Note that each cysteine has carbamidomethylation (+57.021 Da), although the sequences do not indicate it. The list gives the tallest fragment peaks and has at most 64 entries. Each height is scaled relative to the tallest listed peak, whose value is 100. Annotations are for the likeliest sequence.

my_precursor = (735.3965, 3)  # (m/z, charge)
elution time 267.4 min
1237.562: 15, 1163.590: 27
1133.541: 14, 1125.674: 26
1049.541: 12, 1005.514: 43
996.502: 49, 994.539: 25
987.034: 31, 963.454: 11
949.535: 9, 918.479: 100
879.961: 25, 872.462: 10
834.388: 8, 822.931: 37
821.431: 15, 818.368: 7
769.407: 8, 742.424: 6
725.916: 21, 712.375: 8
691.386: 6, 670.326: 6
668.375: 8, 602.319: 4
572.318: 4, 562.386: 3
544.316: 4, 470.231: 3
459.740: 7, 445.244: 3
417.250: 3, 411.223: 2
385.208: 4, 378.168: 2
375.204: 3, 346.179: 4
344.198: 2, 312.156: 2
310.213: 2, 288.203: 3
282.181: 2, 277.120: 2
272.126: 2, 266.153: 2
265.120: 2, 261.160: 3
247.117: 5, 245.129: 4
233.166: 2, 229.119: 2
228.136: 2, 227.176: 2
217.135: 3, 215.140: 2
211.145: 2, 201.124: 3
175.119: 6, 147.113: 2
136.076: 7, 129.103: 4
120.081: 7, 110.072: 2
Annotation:
120.081,immonium F
175.119,y1
266.153,b3-H2O
272.126,internal-PSS
375.204,internal-FQV
385.208,internal-LPSS
411.223,y7++
445.244,internal-SPFL
459.740,y8++
544.316,b5
821.431,y7
918.479,y8
1005.514,y9
1163.590,y11
Peptide: VSPFLPSSLLSASPSNAFQVR
Est. probability: 0.90
Also possible: -
Molecular formula: C100H158N26O30 | Taxon: Toxoplasma gondii | Precursor neutral mass: 2203.168 Da | Stretches of unproven order: V1-L5, P6-L10, S11-A12, S15-V20

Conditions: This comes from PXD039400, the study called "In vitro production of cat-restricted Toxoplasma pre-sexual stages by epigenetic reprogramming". Species listed for the study: Homo sapiens and Toxoplasma gondii RH. Digestion protease: trypsin. Acquisition instrument: Q Exactive HF.